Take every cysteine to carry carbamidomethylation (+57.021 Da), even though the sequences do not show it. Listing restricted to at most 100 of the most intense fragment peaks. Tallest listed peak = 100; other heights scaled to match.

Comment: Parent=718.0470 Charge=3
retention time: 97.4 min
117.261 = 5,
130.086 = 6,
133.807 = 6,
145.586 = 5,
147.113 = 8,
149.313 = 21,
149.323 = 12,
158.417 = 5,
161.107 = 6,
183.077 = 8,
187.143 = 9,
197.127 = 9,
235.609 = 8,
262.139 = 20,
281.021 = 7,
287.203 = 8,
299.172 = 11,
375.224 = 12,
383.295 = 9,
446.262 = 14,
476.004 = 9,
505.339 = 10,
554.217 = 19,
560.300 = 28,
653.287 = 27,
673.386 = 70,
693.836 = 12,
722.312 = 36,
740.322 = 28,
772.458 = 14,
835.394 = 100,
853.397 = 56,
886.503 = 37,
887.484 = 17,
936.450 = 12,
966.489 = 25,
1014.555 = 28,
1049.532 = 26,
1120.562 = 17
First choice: SAEHEVSILTAQNVLNAIDK [0.99]
Elemental formula: C92H154N26O33 | Theoretical neutral mass: 2151.1172 Da | Backbone bonds with an ion: 14 of 19 | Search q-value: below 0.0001 | Species: Staphylococcus aureus | Residues whose order the peaks leave open: S1-E5, T10-A11
Matched peaks:
m/z 130.086: y1-NH3
m/z 147.113: y1
m/z 262.139: y2
m/z 299.172: internal-LNA
m/z 375.224: y3
m/z 446.262: y4
m/z 554.217: b5
m/z 560.300: y5
m/z 653.287: b6
m/z 673.386: y6
m/z 722.312: b7-H2O
m/z 740.322: b7
m/z 772.458: y7
m/z 835.394: b8-H2O
m/z 853.397: b8
m/z 886.503: y8
m/z 966.489: b9
m/z 1014.555: y9
m/z 1049.532: b10-H2O
m/z 1120.562: b11-H2O

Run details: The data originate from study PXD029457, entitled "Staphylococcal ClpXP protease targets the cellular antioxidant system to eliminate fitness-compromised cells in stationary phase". Organism of origin: Staphylococcus aureus. Enzyme: trypsin. Spectra from Orbitrap Fusion Lumos.